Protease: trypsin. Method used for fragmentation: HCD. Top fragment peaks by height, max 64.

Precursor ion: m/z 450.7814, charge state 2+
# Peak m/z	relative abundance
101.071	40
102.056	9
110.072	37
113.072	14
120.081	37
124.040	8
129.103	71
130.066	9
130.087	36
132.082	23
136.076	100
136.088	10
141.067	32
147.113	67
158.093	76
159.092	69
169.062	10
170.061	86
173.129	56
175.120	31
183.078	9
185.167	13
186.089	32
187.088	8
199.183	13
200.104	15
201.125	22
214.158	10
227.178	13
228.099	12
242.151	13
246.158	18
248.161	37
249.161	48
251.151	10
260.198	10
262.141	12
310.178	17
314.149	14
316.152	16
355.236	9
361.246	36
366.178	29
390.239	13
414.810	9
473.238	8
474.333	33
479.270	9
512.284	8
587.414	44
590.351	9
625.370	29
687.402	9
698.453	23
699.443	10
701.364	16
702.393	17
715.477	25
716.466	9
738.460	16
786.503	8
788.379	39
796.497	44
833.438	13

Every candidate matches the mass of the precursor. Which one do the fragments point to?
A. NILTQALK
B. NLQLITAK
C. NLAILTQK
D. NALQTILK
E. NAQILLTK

NAQILLTK, choice E. Matched b and y ions per candidate: 3 for A, 2 for B, 2 for C, 6 for D and 9 for E.

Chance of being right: 95%
Assigned peaks:
158.093,a2
129.103,y1-H2O
147.113,y1
587.414,y5
101.071,Q immonium
248.161,y2
361.246,y3
130.087,y1-NH3
474.333,y4
186.089,b2
715.477,y6
698.453,y6-NH3
314.149,b3
169.062,b2-NH3
355.236,int QIL
786.503,y7